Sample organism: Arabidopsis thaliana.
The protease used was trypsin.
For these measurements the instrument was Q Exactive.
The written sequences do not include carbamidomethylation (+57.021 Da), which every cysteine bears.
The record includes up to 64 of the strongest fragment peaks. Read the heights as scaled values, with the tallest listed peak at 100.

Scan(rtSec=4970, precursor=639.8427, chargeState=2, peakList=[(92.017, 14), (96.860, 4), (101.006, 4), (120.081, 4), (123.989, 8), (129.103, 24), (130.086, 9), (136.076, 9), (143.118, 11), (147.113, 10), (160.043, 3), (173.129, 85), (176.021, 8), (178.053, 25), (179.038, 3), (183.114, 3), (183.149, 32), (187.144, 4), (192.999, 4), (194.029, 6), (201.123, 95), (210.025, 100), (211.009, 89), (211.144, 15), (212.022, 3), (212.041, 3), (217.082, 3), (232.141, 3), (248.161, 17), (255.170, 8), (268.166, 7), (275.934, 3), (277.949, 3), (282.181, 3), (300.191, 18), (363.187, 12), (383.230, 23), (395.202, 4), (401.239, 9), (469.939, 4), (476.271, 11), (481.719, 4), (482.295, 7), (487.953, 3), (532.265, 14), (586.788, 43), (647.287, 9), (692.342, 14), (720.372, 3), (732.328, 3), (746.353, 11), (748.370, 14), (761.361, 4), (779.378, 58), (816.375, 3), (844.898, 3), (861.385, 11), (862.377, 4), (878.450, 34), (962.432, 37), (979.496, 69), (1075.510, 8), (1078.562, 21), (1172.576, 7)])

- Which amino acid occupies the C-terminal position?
  Lysine, written K.

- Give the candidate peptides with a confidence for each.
  SLVTVSSEIDTK (99%)

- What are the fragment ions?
  201.123 [b2], 173.129 [a2], 979.496 [y9], 779.378 [y7], 878.450 [y8], 129.103 [y1-H2O], 383.230 [b4-H2O], 1078.562 [y10], 300.191 [b3], 248.161 [y2], 692.342 [y6], 363.187 [y3], 476.271 [y4], 147.113 [y1], 130.086 [y1-NH3], 401.239 [b4], 482.295 [b5-H2O], 761.361 [y7-H2O], 183.114 [b2-H2O], 282.181 [b3-H2O], 217.082 [int(SE)]

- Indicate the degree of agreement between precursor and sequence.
  Theoretical m/z = 639.8430, thus error = -0.5 ppm.